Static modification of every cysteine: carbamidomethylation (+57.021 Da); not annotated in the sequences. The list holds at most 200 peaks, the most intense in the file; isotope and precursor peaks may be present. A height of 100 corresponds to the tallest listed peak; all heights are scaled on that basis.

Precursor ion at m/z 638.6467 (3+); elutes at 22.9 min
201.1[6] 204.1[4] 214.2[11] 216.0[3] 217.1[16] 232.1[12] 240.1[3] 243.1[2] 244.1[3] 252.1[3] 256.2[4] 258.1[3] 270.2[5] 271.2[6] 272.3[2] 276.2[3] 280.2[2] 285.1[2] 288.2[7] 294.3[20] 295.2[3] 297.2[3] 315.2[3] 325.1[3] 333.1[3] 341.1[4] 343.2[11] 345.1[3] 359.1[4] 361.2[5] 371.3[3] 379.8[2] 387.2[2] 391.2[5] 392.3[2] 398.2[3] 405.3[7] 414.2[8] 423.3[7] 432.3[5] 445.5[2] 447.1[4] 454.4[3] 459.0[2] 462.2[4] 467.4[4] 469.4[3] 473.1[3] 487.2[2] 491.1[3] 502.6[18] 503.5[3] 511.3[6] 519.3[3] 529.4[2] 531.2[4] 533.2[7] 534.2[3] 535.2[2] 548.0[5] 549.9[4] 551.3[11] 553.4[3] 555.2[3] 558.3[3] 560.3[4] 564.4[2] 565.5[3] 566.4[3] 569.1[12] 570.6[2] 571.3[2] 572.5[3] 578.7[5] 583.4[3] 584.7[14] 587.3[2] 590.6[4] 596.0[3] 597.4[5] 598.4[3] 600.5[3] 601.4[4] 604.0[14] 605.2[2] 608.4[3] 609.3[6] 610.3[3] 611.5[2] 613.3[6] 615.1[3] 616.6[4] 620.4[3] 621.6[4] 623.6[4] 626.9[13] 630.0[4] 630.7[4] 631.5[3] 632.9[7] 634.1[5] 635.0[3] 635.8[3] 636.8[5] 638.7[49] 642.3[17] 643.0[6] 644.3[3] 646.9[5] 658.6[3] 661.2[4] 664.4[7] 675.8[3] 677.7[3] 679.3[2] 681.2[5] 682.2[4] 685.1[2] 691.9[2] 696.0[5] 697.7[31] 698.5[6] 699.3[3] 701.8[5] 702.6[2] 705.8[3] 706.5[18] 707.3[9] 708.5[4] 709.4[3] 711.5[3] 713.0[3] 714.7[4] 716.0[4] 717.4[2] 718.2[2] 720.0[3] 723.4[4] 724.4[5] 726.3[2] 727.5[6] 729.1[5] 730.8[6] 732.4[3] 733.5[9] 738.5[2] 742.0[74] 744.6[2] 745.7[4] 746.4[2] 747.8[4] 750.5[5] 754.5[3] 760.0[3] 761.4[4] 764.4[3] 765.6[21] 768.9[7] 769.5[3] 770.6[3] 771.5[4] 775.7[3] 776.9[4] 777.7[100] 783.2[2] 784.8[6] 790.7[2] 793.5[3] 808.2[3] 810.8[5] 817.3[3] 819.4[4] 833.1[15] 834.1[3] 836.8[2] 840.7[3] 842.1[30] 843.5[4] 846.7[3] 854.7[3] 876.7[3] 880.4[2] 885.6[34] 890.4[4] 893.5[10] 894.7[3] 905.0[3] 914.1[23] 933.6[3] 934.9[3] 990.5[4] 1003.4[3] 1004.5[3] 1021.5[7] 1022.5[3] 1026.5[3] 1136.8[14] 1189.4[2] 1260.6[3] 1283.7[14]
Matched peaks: 294.3 y2, 423.3 y3, 551.3 y4, 664.4 y5, 765.6 y6, 893.5 y7, 1136.8 y9, 569.1 y9^2, 1283.7 y10, 642.3 y10^2, 706.5 y11^2, 742.0 y12^2, 777.7 y13^2, 842.1 y14^2, 885.6 y15^2, 914.1 y16^2, 232.1 b3, 361.2 b4, 432.3 b5, 1021.5 b10, 833.1 y14-H2O^2, 214.2 b3-H2O, 343.2 b4-H2O, 414.2 b5-H2O, 894.7 y7+i, 1022.5 b10+i
Top candidate: SGSEAAQFDQKTIQEFK - 0.99
Modified residues: none | Formula: C83H128N22O30 | Matched intensity: 40% | Bonds covered: 14 of 16 | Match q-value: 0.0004 | Order taken from the database: D9-Q10, F16-K17

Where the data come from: The sample was taken from Caenorhabditis elegans. Sample conditions: strain: N2; genotype: wild type; material: whole worms; time: young adult; extract: amyloid enrichment (water-recovered, NaCl-precipitated insoluble fraction). The digesting enzyme was trypsin. MS instrument: Orbitrap Fusion Lumos | fragmentation: HCD. Fragment m/z values are accurate only to about 0.5.